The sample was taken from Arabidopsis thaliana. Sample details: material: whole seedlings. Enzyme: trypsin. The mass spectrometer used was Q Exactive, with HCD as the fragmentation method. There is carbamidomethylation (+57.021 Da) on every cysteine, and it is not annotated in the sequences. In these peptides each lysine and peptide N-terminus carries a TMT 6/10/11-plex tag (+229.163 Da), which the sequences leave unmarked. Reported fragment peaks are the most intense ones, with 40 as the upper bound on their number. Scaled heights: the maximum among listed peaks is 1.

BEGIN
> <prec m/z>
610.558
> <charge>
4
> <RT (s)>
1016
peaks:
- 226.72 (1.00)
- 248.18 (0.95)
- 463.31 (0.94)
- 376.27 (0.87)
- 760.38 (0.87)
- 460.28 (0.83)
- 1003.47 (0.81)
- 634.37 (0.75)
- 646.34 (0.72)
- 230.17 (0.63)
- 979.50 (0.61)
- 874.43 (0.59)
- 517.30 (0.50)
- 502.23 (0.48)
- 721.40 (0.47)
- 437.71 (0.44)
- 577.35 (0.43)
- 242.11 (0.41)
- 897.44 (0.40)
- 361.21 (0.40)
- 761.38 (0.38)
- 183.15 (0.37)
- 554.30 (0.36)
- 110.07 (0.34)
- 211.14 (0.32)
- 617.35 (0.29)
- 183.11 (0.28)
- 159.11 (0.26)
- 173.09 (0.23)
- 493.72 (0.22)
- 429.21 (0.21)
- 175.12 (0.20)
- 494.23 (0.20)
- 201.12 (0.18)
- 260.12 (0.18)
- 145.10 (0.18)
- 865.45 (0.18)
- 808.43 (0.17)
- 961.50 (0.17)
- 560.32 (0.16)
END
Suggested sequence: MVGENNEVTASVGGGSSGNSK (almost certain, 99%)
Elemental formula: C93[13C]8H169N27[15N]2O38S
Calculated mass: 2438.2113 Da
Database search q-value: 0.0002
Neutral mass: 2438.203 Da
Fragment ions: 376.27 (y1+), 463.31 (y2+), 577.35 (y3+), 634.37 (y4+), 721.40 (y5+), 808.43 (y6+), 865.45 (y7+), 979.50 (y9+), 897.44 (y17++), 361.21 (b1+), 460.28 (b2+), 517.30 (b3+), 646.34 (b4+), 760.38 (b5+), 874.43 (b6+), 1003.47 (b7+), 560.32 (y3-NH3+), 617.35 (y4-NH3+), 145.10 (internal TA-CO), 173.09 (internal TA), 183.11 (internal VT-H2O), 201.12 (internal VT), 242.11 (internal TAS-H2O), 260.12 (internal TAS), 230.17 (whole tag), 761.38 (b5+ isotope)